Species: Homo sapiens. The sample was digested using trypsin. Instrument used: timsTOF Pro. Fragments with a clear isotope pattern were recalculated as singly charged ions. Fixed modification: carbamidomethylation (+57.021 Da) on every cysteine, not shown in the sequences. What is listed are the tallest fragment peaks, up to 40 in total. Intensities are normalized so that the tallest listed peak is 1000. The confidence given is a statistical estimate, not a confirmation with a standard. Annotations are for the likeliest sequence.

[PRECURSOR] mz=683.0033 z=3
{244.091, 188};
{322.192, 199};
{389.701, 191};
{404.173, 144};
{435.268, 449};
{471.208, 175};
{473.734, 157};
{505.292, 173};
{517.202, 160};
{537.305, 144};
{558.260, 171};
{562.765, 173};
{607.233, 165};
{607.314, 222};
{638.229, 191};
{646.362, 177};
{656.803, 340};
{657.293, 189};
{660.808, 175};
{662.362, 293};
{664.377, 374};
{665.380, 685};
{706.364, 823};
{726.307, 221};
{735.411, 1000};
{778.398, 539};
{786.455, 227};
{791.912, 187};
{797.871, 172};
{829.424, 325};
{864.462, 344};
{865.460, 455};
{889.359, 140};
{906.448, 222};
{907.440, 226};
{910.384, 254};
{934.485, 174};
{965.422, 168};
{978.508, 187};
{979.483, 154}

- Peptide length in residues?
  The peptide has 17 residues.

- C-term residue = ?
  Arginine, i.e. R.

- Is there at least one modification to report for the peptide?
  Modifications to report: none.

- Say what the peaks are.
  y2 +FR 322.192 | y3 +L 435.268 | y5 +QT 664.377 | y6 +A 735.411 | y7 +E 864.462 | y8 +N 978.508 | y14^3 558.260 | b6 706.364 | b8 +AE 906.448 | b11^2 +YNE 656.803 | y5-H2O 646.362 | b14-H2O^2 797.871

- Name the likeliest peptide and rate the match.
  KFVEAMAEYNEAQTLFR, very strong